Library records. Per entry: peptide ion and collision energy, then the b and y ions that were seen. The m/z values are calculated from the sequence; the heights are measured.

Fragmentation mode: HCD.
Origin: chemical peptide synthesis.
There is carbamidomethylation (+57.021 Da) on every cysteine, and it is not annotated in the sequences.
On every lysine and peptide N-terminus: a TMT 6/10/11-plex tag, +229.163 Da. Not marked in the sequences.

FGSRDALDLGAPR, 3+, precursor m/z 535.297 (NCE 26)
<peaks>
(175.119 4) = y1
(272.172 2) = y2
(339.200 6) = b4(2+)
(343.209 1) = y3
(377.239 1) = b1
(396.714 13) = b5(2+)
(400.230 9) = y4
(432.232 1) = b6(2+)
(488.774 3) = b7(2+)
(513.314 53) = y5
(521.292 5) = b3
(546.288 100) = b8(2+)
(602.830 4) = b9(2+)
(614.326 2) = y12(2+)
(628.341 8) = y6
(631.341 7) = b10(2+)
(666.859 24) = b11(2+)
(715.385 5) = b12(2+)
(741.425 2) = y7
(812.462 5) = y8
(927.489 2) = y9
</peaks>

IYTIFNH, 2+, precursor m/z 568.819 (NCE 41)
<peaks>
(156.077 68) = y1
(270.120 10) = y2
(343.254 34) = b1
(506.318 50) = b2
(607.365 100) = b3
(720.449 38) = b4
(867.518 12) = b5
</peaks>

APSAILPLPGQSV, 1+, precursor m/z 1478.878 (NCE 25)
<peaks>
(301.207 5) = b1
(485.292 2) = b3
(487.251 24) = y5
(556.329 7) = b4
(669.413 31) = b5
(697.388 31) = y7
(782.497 100) = b6
(810.472 13) = y8
(879.550 5) = b7
(923.556 2) = y9
(992.634 83) = b8
(994.593 1) = y10
(1089.687 1) = b9
(1146.708 3) = b10
(1178.678 23) = y12
(1274.767 9) = b11
(1361.799 5) = b12
</peaks>

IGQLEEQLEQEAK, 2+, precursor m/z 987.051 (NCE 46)
<peaks>
(343.254 60) = b1
(376.276 42) = y1
(400.276 62) = b2
(447.313 37) = y2
(528.334 100) = b3
(576.355 13) = y3
(641.418 28) = b4
(704.414 7) = y4
(770.461 34) = b5
(833.457 5) = y5
(899.504 23) = b6
(946.541 3) = y6
(1027.562 14) = b7
(1140.646 3) = b8
(1269.689 2) = b9
</peaks>

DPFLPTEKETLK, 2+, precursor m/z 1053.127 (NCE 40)
<peaks>
(345.197 100) = b1
(376.276 31) = y1
(442.250 20) = b2
(489.360 13) = y2
(589.318 59) = b3
(590.407 15) = y3
(693.905 3) = b8(2+)
(702.402 48) = b4
(719.450 10) = y4
(758.427 3) = b9(2+)
(758.971 8) = y9(2+)
(799.455 2) = b5
(808.950 3) = b10(2+)
(881.032 13) = y11(2+)
(1076.708 9) = y5
(1205.751 5) = y6
(1306.798 6) = y7
(1386.803 5) = b8
(1403.851 34) = y8
(1515.846 2) = b9
(1516.935 2) = y9
(1761.056 6) = y11
</peaks>

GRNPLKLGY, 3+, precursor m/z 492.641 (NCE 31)
<peaks>
(182.081 31) = y1
(222.150 48) = b2(2+)
(239.103 33) = y2
(279.172 88) = b3(2+)
(352.187 16) = y3
(384.240 10) = b5(2+)
(443.293 10) = b2
(460.294 16) = y6(2+)
(562.869 17) = b6(2+)
(709.445 100) = y4
(767.473 14) = b5
(919.581 97) = y6
(1033.624 14) = y7
</peaks>